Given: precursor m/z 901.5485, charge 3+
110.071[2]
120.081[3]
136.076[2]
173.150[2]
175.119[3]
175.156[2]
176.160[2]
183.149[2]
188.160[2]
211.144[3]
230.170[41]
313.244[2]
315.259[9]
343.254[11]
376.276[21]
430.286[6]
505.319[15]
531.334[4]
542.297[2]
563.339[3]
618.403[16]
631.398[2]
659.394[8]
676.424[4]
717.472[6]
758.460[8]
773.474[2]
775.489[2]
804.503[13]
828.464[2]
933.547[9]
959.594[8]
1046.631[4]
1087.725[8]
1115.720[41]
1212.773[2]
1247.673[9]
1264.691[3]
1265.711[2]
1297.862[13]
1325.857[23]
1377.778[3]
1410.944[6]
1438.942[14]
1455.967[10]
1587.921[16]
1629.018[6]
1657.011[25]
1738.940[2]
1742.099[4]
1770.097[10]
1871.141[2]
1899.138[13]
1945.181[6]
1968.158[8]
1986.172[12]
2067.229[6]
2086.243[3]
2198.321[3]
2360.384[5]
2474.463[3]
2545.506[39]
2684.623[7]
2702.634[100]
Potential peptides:
1) [+229.1629]-LSTQVK[+229.1629]PLIW[+31.9898]IESVIEK[+229.1629] - 90%
Modified residues: a TMT 6/10/11-plex tag on the N-terminus, a TMT 6/10/11-plex tag on K6, dioxidation on W10 and a TMT 6/10/11-plex tag on K17; Molecular formula: C117[13C]12H215N24[15N]3O34; Theoretical neutral mass: 2701.6238 Da; Error: -0.1 ppm; Share of listed intensity explained: 83%; Source protein: AP-1 complex subunit mu-2 (AP1M2, Q9Y6Q5); Residues: 269-285; Protein's organism: Homo sapiens
Peak identities:
m/z 376.276: y1
m/z 505.319: y2
m/z 618.403: y3
m/z 717.472: y4
m/z 804.503: y5
m/z 933.547: y6
m/z 1046.631: y7
m/z 1264.691: y8
m/z 1377.778: y9
m/z 1587.921: y11
m/z 1945.181: y12
m/z 2360.384: y16
m/z 343.254: b1
m/z 430.286: b2
m/z 531.334: b3
m/z 659.394: b4
m/z 758.460: b5
m/z 1115.720: b6
m/z 1212.773: b7
m/z 1325.857: b8
m/z 1438.942: b9
m/z 1657.011: b10
m/z 1770.097: b11
m/z 1899.138: b12
m/z 1986.172: b13
m/z 2198.321: b15
m/z 1247.673: y8-NH3
m/z 1968.158: b13-H2O
m/z 2067.229: b14-H2O
m/z 315.259: a1
m/z 631.398: a4
m/z 1087.725: a6
m/z 1297.862: a8
m/z 1410.944: a9
m/z 1629.018: a10
m/z 1742.099: a11
m/z 1871.141: a12
m/z 2702.634: prec
m/z 183.149: int PL-CO
m/z 211.144: int PL
m/z 542.297: int PLIW[+31.9898]
m/z 230.170: whole tag

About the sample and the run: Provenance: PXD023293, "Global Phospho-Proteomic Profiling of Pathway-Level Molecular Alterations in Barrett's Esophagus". Sample from Homo sapiens. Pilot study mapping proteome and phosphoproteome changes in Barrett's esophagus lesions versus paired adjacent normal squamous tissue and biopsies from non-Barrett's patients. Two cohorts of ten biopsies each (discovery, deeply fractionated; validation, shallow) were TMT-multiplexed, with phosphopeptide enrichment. Conditions of this sample: material: esophageal biopsy; multiplexed: Barrett's esophagus, paired adjacent normal and non-Barrett's control biopsies. The protease here was trypsin. These spectra were measured on Q Exactive HF-X. Where isotope peaks gave a fragment's charge, it was converted to its singly charged m/z.